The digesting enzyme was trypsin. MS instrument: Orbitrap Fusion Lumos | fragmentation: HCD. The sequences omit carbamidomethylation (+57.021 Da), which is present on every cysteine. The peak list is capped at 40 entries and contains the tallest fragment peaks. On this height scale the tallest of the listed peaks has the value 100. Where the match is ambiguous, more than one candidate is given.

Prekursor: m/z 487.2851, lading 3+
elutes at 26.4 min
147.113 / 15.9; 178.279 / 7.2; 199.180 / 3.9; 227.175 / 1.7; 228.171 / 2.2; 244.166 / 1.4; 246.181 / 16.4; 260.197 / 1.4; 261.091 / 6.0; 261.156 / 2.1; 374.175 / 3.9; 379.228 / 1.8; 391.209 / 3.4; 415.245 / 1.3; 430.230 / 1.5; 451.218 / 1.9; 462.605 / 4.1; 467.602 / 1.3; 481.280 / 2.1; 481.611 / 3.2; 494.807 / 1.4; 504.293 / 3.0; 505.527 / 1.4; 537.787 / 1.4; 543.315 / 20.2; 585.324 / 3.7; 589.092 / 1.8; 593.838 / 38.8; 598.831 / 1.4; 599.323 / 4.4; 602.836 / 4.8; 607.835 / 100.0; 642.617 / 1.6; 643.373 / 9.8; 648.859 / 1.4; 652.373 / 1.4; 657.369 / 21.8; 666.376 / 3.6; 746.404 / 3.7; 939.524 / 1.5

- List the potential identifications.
  1. RAYIPRTLNEVK	near certain

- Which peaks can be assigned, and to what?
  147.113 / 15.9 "y1"; 178.279 / 7.2 "?"; 199.180 / 3.9 "?"; 227.175 / 1.7 "?"; 228.171 / 2.2 "y2-H2O"; 244.166 / 1.4 "?"; 246.181 / 16.4 "y2"; 260.197 / 1.4 "?"; 261.091 / 6.0 "?"; 261.156 / 2.1 "?"; 374.175 / 3.9 "?"; 379.228 / 1.8 "b6^2"; 391.209 / 3.4 "b3"; 415.245 / 1.3 "?"; 430.230 / 1.5 "?"; 451.218 / 1.9 "?"; 462.605 / 4.1 "?"; 467.602 / 1.3 "?"; 481.280 / 2.1 "precursor-H2O^3"; 481.611 / 3.2 "precursor-NH3^3"; 494.807 / 1.4 "?"; 504.293 / 3.0 "b4"; 505.527 / 1.4 "?"; 537.787 / 1.4 "?"; 543.315 / 20.2 "b9^2"; 585.324 / 3.7 "y5-NH3"; 589.092 / 1.8 "?"; 593.838 / 38.8 "?"; 598.831 / 1.4 "b10-H2O^2"; 599.323 / 4.4 "b10-NH3^2"; 602.836 / 4.8 "?"; 607.835 / 100.0 "b10^2"; 642.617 / 1.6 "?"; 643.373 / 9.8 "y11-H2O^2"; 648.859 / 1.4 "b11-NH3^2"; 652.373 / 1.4 "y11^2"; 657.369 / 21.8 "b11^2"; 666.376 / 3.6 "?"; 746.404 / 3.7 "?"; 939.524 / 1.5 "y8-NH3"

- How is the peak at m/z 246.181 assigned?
  The ion at m/z 246.181 is y2, corresponding to the last 2 residues (VK), charge 1+.

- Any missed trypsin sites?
  Cleavage was missed after R1 and R6, for a total of 2.